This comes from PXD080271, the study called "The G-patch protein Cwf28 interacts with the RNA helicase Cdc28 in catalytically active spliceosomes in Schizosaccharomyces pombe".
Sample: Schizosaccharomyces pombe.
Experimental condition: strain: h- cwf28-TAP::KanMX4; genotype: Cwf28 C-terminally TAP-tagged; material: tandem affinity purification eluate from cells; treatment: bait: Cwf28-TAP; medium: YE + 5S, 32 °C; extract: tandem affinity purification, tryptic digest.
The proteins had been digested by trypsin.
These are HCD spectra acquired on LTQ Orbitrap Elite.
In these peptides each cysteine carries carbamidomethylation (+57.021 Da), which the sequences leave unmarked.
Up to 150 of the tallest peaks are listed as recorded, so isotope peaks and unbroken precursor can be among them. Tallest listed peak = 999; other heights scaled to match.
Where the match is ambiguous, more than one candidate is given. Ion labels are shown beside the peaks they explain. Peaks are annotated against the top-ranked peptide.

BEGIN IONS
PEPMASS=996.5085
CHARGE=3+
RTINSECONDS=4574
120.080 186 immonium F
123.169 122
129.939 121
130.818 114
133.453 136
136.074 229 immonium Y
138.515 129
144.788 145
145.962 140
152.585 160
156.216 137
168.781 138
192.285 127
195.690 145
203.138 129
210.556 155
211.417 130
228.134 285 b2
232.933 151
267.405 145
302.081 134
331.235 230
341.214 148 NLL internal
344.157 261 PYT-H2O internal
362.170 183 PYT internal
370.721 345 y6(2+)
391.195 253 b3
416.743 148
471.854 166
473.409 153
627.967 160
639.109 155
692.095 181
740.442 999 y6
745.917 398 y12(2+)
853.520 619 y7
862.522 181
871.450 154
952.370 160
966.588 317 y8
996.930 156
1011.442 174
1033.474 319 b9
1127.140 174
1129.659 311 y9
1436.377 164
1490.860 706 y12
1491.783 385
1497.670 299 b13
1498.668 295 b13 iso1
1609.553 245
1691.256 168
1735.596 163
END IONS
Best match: NIYVNSDNISETFPYTYILPQNLLR (prob. 0.90)
Modifications: none
Formula: C137H207N33O42
Calculated monoisotopic mass: 2986.5076 Da
Precursor mass error: -1.3 ppm
Share of listed intensity explained: 52%
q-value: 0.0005
Protein match: Pre-mRNA-splicing factor spp42 (spp42, O14187)
Position in protein: 2113-2137
Species: Schizosaccharomyces pombe
Residues whose order the peaks leave open: N1-I2, V4-I9, S10-F13, P14-T16, P20-R25